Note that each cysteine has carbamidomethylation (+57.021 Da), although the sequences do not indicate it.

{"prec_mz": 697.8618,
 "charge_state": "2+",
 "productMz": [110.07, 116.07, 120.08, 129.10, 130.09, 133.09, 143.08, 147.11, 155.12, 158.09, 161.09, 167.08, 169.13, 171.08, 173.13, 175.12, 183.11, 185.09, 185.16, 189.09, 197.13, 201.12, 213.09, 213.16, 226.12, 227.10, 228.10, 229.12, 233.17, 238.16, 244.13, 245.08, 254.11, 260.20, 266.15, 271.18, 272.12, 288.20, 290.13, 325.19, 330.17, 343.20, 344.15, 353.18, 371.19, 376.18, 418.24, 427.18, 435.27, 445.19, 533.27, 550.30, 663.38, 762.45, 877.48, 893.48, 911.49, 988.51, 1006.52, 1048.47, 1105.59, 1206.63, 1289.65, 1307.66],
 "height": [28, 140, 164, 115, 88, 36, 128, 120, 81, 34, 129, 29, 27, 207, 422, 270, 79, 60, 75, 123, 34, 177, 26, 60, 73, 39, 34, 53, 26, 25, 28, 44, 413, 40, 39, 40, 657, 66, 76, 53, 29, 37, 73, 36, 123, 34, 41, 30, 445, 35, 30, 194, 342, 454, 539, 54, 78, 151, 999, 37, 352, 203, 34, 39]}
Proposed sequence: STTVEDVLDFLR, high
Precursor error: +0.1 ppm
Intensity explained: 77%
Bond coverage: 10 of 11
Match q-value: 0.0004
Neutral mass: 1393.709 Da
Termini: one end was not made by the enzyme
Annotated peaks: y8 at 1006.52, b3-H2O at 272.12, y7 at 877.48, y6 at 762.45, y3 at 435.27, internal-TV-CO at 173.13, y9 at 1105.59, y5 at 663.38, y1 at 175.12, b2-H2O at 171.08, y10 at 1206.63, y4 at 550.30, internal-TV at 201.12, imm. F at 120.08, y8-H2O at 988.51, a2 at 161.09, b2 at 189.09, b4-H2O at 371.19, internal-TV-H2O at 183.11, b3 at 290.13, internal-VL-CO at 185.16, internal-VED at 344.15, y2 at 288.20, internal-VL at 213.16, internal-VE at 229.12, internal-ED at 245.08, y3-NH3 at 418.24, y2-NH3 at 271.18, internal-TVED at 445.19, y1-NH3 at 158.09, internal-LDF at 376.18, y4-NH3 at 533.27, internal-TVE at 330.17

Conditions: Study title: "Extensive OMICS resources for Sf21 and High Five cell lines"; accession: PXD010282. Species listed for the study: Spodoptera frugiperda and Trichoplusia ni. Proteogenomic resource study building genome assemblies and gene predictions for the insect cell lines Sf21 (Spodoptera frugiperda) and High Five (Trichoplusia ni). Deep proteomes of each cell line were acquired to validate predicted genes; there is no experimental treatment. The sample: strain: Sf21; material: cells; extract: tryptic peptides, high pH reversed-phase prefractionated; method: MaxQuant Andromeda peak list, HCD FTMS. Proteins were cut into peptides with trypsin. Where isotope peaks gave a fragment's charge, it was converted to its singly charged m/z.